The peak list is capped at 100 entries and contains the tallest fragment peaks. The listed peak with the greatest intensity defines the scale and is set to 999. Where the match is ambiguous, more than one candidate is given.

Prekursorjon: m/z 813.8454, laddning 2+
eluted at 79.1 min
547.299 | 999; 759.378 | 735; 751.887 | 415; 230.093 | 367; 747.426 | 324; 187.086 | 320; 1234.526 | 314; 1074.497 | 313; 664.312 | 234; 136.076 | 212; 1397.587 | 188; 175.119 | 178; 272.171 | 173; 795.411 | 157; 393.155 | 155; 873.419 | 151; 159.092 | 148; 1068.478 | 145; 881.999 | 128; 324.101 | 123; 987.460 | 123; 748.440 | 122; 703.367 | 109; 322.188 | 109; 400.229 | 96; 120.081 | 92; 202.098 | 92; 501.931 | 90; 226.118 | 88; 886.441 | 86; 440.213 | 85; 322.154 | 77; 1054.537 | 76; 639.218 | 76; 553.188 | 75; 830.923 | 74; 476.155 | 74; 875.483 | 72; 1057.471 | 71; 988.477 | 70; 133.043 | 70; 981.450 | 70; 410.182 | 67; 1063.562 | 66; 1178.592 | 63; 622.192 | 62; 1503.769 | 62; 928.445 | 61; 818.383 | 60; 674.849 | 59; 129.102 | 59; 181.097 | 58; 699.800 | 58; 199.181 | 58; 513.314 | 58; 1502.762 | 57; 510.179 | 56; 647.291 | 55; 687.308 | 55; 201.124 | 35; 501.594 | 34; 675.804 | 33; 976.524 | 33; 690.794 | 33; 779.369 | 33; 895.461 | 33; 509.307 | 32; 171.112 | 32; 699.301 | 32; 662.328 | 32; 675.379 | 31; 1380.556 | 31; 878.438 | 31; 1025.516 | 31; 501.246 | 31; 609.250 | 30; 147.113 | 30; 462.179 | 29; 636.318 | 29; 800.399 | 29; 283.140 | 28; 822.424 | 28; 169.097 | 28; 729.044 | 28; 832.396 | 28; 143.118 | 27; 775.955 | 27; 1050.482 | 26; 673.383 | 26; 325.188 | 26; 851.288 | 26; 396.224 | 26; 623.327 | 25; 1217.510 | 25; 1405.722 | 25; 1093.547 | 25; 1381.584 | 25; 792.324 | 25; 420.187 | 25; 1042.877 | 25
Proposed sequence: (+43.01)-WYC(+57.02)SNNPDPQFR - 0.99
Mass error: +5.0 ppm
Protein match: MORC family CW-type zinc finger protein 3 (MORC3, Q14149)
Position in protein: 433-444
Taxon: Homo sapiens
Order not fixed by the main ion series: P9-Q10
Fragment matches: 120.081 is imm. F, 133.043 is imm. C(cam), 136.076 is imm. Y, 159.092 is imm. W, 175.119 is y1, 202.098 is a1, 226.118 is PQ internal, 230.093 is b1, 322.188 is y2, 324.101 is YC(+57.02) internal, 393.155 is b2, 476.155 is C(+57.02)SNN internal, 547.299 is y4, 553.188 is b3, 609.250 is y10-NH3^2+, 662.328 is y5, 699.301 is y11^2+, 759.378 is y6, 873.419 is y7, 987.460 is y8, 1057.471 is y9-NH3, 1074.497 is y9, 1217.510 is y10-NH3, 1234.526 is y10, 1380.556 is y11-NH3, 1397.587 is y11

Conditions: The biological source of the sample is Homo sapiens. Experimental condition: strain: U2OS; treatment: untreated; time: 0 h; extract: His10-SUMO-2 conjugate purification (denaturing). Proteins were proteolysed with trypsin. The experiment used HCD for fragmentation.